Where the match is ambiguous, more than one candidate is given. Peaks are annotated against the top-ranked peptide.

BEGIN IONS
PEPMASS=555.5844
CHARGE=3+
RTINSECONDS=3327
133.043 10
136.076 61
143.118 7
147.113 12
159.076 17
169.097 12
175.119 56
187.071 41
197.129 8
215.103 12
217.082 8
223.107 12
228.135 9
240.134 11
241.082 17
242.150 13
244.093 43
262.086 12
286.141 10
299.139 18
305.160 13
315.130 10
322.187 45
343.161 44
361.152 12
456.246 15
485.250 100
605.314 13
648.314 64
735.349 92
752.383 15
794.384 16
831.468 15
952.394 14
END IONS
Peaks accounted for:
175.119	y1 +R
322.187	y2 +F
485.250	y3 +Y
648.314	y4 +Y
735.349	y5 +S
952.394	y7 +GC[Carbamidomethyl]
215.103	b2 +VD
343.161	b3 +Q
456.246	b4 +L
305.160	y2-NH3
159.076	int. EG-CO
187.071	int. EG
242.150	int. QL
244.093	int. DQ
315.130	int. QEG
133.043	imm C(cam)
136.076	imm Y
Candidate peptides:
1. VDQLQEGC[Carbamidomethyl]SYYFR, 0.99
Elemental formula: C73H105N19O24S
Theoretical neutral mass: 1663.7301 Da
Error: +0.8 ppm
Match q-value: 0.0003
From protein: Titin (Ttn, A2ASS6)
Position in protein: 23801-23813
Protein's organism: Mus musculus
Order taken from the database: V1-D2, Q5-E6, G7-C8

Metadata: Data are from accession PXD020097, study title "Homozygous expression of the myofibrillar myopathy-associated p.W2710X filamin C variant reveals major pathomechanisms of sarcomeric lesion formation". organism=Mus musculus. Conditions of this sample: material: soleus muscle fiber sarcoplasm, laser-microdissected; extract: tryptic digest. Peptides were produced with trypsin as the protease. Measured on Q Exactive.